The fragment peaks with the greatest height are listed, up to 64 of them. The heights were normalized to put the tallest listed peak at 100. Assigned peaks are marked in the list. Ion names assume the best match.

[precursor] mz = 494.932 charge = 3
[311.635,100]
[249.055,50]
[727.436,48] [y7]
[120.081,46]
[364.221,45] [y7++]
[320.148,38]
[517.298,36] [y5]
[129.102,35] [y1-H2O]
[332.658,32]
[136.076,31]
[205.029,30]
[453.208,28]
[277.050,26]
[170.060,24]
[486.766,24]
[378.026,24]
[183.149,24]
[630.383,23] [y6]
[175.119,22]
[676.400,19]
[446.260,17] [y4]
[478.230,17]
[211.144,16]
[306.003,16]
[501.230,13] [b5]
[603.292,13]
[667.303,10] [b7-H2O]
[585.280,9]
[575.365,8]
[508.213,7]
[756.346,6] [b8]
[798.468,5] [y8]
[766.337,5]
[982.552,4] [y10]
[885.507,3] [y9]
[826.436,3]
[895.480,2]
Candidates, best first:
#1 LGNSEPSAPLAGLEK: 99%
Modifications: none
Formula: C64H107N17O23
Calculated mass: 1481.7726 Da
Source protein: Sal-like protein 1 (Sall1, Q9ER74)
Protein positions: 1283-1297
Species: Mus musculus
Residues whose order the peaks leave open: L1-E5, G12-K15

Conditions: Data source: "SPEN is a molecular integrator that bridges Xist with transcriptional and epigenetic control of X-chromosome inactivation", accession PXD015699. This sample is of Mus musculus origin. Experimental condition: material: nuclear extract; extract: GFP-trap immunoprecipitate. The digestion used trypsin. Measured on Q Exactive HF-X (HCD).